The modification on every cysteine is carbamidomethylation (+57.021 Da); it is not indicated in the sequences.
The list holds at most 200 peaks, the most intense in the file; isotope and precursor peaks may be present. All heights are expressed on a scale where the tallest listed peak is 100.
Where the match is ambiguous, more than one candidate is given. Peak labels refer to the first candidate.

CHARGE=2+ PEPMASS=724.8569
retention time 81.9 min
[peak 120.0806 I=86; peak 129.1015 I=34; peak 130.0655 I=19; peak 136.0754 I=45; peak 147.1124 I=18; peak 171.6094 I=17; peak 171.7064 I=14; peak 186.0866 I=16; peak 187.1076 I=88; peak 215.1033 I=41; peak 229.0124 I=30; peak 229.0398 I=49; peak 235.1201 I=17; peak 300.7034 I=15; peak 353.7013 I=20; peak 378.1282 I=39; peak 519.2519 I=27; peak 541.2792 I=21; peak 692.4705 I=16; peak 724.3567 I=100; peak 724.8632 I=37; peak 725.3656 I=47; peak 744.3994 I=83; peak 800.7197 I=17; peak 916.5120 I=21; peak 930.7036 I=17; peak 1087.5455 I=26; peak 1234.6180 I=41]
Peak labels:
- imm F, 120.0806
- y_1-H2O, 129.1015
- y_1, 147.1124
- a_2, 187.1076
- b_2, 215.1033
- int(FDD), 378.1282
- y_4, 519.2519
- int(PKWE), 541.2792
- y_6, 744.3994
- y_9, 1087.5455
- y_10, 1234.6180
Call: DVFDDIPKWEGK
Confidence: highly likely, 90%
Elemental formula: C67H97N15O21
Calculated monoisotopic mass: 1447.6983 Da
Mass error: +0.6 ppm
Bond coverage: 5 of 11
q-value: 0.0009
Protein: Microtubule-associated protein 2 (MAP2, P11137)
Protein's organism: Homo sapiens
Measured neutral mass: 1447.699 Da
Residues whose order the peaks leave open: D1-V2, D4-I6, P7-K8, W9-G11

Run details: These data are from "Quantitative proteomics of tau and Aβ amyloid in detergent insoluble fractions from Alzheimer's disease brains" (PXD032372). The sample analysed here came from Homo sapiens. Sample conditions: material: frontal cortex; clinical group: Alzheimer's disease. Digested with trypsin. For these measurements the instrument was Orbitrap Eclipse and fragmentation was done by HCD.